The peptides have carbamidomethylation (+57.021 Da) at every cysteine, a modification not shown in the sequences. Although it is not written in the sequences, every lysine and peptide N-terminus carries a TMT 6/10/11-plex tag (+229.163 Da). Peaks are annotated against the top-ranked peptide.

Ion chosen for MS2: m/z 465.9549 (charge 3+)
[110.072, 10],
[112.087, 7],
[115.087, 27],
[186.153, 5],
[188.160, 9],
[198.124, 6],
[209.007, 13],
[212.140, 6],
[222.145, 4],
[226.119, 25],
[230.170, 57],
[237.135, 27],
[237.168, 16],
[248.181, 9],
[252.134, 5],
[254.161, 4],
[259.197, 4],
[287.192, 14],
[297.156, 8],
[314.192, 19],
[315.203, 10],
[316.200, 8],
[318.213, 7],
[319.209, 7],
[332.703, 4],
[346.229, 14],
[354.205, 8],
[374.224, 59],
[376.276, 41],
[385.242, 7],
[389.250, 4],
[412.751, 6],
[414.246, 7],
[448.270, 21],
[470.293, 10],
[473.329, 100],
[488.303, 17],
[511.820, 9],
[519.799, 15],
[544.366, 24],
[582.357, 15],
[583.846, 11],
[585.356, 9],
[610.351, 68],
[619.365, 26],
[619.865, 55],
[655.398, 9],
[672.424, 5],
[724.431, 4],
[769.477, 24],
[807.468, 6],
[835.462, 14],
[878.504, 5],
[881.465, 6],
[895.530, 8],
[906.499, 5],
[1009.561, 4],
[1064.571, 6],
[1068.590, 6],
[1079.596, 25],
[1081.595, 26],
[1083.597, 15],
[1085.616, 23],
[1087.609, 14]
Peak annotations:
imm(R-NH3) 112.087
int. PQ-CO 198.124
int. PQ 226.119
whole tag 230.170
y2^2+ 237.168
int. PR 254.161
a1 259.197
b1 287.192
int. PQA 297.156
b4^2+ 314.192
a2 346.229
b5-NH3^2+ 354.205
b2 374.224
y1 376.276
y5^2+ 385.242
y2 473.329
y7^2+ 511.820
y3 544.366
b4-NH3 610.351
y4-NH3 655.398
y4 672.424
b5 724.431
y5 769.477
b6-NH3 835.462
b7-NH3 906.499
Peptide call: GSPRPQAPK (99%)
PTMs: only the fixed ones
Formula: C56[13C]8H108N16[15N]2O16
Calculated mass: 1394.8400 Da
Precursor mass error: +2.1 ppm
Matched intensity: 53%
Cleavages seen: 7 of 8
Protein match: Nucleolar and coiled-body phosphoprotein 1 (NOLC1, Q14978)

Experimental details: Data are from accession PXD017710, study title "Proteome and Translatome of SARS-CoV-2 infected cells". Organism(s): Homo sapiens. Recorded for this sample: run type: fraction series; material: cells; fraction: 6. Enzymatic digestion was performed using trypsin. Run on Q Exactive HF, fragmented with HCD.